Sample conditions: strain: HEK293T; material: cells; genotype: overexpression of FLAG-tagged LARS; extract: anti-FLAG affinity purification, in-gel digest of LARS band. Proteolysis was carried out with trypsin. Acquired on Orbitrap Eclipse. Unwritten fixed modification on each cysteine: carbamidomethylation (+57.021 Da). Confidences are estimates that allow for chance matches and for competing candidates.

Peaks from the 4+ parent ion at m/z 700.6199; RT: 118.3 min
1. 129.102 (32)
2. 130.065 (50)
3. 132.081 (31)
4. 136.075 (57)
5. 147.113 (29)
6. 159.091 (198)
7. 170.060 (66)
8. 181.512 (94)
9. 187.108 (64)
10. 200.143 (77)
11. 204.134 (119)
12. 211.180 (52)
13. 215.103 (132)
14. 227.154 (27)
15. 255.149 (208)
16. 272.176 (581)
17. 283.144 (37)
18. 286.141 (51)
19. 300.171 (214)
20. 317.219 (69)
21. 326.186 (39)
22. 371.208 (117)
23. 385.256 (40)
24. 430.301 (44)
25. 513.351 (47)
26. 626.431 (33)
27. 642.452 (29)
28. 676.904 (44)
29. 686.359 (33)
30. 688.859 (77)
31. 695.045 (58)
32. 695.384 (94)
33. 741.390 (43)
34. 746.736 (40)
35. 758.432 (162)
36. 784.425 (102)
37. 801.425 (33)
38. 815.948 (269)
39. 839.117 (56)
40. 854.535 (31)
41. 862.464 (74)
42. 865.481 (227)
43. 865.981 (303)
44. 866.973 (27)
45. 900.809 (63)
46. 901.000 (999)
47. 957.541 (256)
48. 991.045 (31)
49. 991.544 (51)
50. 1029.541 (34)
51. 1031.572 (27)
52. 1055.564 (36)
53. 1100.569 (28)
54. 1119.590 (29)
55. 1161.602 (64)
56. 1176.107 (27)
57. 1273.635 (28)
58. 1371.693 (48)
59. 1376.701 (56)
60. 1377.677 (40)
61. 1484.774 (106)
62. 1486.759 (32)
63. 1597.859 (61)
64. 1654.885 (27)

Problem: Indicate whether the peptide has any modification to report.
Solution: No, there is none to report.

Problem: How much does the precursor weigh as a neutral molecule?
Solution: Computed: 2798.450 Da. Method: (m/z − 1.00728) × 4.

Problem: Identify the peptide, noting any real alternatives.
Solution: VDAYIQEHLLQISEEEEFLKLPR
Match probability: 0.99

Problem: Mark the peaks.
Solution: y(2) 272.176, y(3) 385.256, y(4) 513.351, y(5) 626.431, y(8) 1031.572, y(11) 1376.701, y(11)(2+) 688.859, y(14)(2+) 865.981, y(16)(2+) 991.045, y(17)(2+) 1055.564, y(18)(2+) 1119.590, y(18)(3+) 746.736, y(19)(3+) 784.425, y(21)(3+) 862.464, y(22)(3+) 900.809, b(2) 215.103, b(3) 286.141, y(2)-17 255.149, a(2) 187.108, Imm-Y 136.075, y(16)(2+) 13C 991.544
Apparently also in the isolation window: WLAVDYENVRPDIVLLGK/3 at m/z 700.72, with y(1) 147.113, y(2) 204.134, b(2) 300.171, y(3) 317.219, b(3) 371.208, y(4) 430.301, y(6) 642.452, y(8) 854.535